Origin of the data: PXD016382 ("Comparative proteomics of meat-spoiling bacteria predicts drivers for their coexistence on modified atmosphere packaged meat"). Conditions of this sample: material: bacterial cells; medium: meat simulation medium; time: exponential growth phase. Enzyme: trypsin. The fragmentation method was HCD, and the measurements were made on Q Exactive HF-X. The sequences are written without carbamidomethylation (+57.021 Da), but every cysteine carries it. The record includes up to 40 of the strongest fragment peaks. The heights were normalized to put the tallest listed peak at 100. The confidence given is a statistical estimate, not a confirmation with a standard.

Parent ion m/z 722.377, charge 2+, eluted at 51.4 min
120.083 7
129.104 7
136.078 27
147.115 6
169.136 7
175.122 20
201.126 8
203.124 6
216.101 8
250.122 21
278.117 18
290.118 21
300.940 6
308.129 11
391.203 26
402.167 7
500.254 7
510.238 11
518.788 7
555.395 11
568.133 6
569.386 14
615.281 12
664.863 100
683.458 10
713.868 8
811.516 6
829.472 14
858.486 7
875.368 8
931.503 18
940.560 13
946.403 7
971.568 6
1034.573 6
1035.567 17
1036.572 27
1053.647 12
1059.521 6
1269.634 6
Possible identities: {"DLRDDMEAPLLR": "near certain"}
Modifications: none; Chemical formula: C60H102N18O21S; Calculated monoisotopic mass: 1442.7188 Da; Bond coverage: 7 of 11; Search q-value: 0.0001; Protein match: RNA helicase transcriptional accessory protein (tex, A0A1D2LP95); Protein's organism: Brochothrix thermosphacta
Explained peaks: 175.12 = y1; 201.13 = a2; 500.25 = b4; 569.39 = y5; 615.28 = b5; 664.86 = y11^2+; 713.87 = precursor-17^2+; 829.47 = y7; 875.37 = b7; 946.40 = b8; 1059.52 = y9; 1269.63 = b11